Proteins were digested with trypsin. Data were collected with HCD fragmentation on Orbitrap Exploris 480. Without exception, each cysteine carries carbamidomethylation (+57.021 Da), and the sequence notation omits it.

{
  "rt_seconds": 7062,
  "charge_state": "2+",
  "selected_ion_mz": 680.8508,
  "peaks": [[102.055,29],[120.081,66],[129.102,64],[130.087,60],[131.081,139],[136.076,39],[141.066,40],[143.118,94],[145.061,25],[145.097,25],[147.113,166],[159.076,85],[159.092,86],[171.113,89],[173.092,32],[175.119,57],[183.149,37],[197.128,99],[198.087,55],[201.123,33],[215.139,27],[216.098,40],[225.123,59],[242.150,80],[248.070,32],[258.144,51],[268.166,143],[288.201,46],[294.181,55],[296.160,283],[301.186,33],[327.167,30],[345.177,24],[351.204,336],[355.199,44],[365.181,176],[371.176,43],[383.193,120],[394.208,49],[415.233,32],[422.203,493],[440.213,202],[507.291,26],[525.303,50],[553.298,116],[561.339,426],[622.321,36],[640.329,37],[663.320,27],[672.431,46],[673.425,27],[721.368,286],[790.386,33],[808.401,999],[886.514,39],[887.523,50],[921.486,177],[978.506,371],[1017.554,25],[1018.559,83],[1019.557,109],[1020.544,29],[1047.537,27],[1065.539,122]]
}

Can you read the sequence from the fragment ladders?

Charge 2+ and m/z 680.8508 put the neutral mass of the precursor at 1359.687 Da.

Beginning at water plus a proton (19.018), read the y ions from the C-terminus:
y1 147.113: +128.095 = K
y2 294.181: +147.068 = F
y3 351.204: +57.023 = G
y5 561.339: +210.135 = a gap consistent with L/I + P
y6 721.368: +160.029 = C(+57.02)
y7 808.401: +87.033 = S
y8 921.486: +113.085 = L/I
y9 978.506: +57.020 = G
y10 1065.539: +87.033 = S
MH+ exceeds the last y ion by 295.16, corresponding to unidentified residues

b ions read from the N-terminal end; the starting point is a proton (1.007):
b? 225.123: +224.116 = unidentified residues
b? 296.160: +71.037 = A
b? 383.193: +87.033 = S
b? 440.213: +57.020 = G
b? 553.298: +113.085 = L/I
b? 640.329: +87.031 = S

What the steps support is (224.116 Da)ASGLSC(210.135 Da)GFK; they leave the rest open. Leu and Ile weigh the same, so both are written L.

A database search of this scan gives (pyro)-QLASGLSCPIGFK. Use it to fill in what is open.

(pyro)-QL weighs 224.116, for the gap of 224.116.
PI weighs 210.137, for the gap of 210.135.
The peptide's calculated mass is 1359.686 Da.

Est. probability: 99%
Labelled peaks:
mz,ion
120.081,immonium F
129.102,y_1-H2O+
130.087,y_1-NH3+
131.081,internal AS-CO
141.066,internal AS-H2O
143.118,internal GL-CO
145.061,internal SG
147.113,y_1+
159.076,internal AS
171.113,internal GL
197.128,a_2+
198.087,internal ASG-H2O
201.123,internal LS
216.098,internal ASG
225.123,b_2+
248.070,internal SC
258.144,internal SGL
268.166,a_3+
294.181,y_2+
296.160,b_3+
345.177,internal SGLS
351.204,y_3+
355.199,a_4+
365.181,b_4-H2O+
371.176,internal CPI
383.193,b_4+
415.233,internal PIGF
422.203,b_5-H2O+
440.213,b_5+
525.303,a_6+
553.298,b_6+
561.339,y_5+
622.321,b_7-H2O+
640.329,b_7+
721.368,y_6+
790.386,y_7-H2O+
808.401,y_7+
921.486,y_8+
978.506,y_9+
1047.537,y_10-H2O+
1065.539,y_10+